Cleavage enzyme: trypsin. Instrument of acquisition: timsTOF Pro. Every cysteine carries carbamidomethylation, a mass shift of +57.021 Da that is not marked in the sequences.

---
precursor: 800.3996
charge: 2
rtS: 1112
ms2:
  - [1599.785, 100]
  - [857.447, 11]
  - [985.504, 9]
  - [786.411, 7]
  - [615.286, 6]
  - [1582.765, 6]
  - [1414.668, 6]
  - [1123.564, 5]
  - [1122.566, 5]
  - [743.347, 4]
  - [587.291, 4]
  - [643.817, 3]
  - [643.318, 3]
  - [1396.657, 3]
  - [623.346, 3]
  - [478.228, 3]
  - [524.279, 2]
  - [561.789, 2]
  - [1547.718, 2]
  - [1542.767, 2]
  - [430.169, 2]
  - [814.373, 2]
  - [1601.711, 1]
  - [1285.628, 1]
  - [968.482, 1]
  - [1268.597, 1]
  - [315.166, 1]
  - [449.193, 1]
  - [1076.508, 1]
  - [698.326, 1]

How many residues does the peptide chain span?
The peptide has 13 residues.

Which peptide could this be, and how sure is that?
GKEYHQAYVVSYR (confidence 0.99)

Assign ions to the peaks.
315.166 is b3; 430.169 is internal EYH; 478.228 is b4; 524.279 is y4; 561.789 is y9 2+; 587.291 is a5; 615.286 is b5; 623.346 is y5; 643.318 is y10 2+; 643.817 is y10 2+ isotope; 743.347 is b6; 786.411 is y6; 814.373 is b7; 857.447 is y7; 968.482 is y8-NH3; 985.504 is y8; 1076.508 is b9; 1122.566 is y9; 1123.564 is y9 isotope; 1268.597 is y10-NH3; 1285.628 is y10; 1396.657 is y11-H2O; 1414.668 is y11; 1542.767 is y12; 1599.785 is prec

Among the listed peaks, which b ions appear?
b3, b4, b5, b6, b7 and b9.

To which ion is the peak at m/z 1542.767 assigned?
For m/z 1542.767, the assignment is y12: the last 12 residues (KEYHQAYVVSYR), charge 1+.

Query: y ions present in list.
y4, y5, y6, y7, y8, y9, y10, y11 and y12.

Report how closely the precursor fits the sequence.
Computed m/z 800.3993, giving +0.3 ppm error.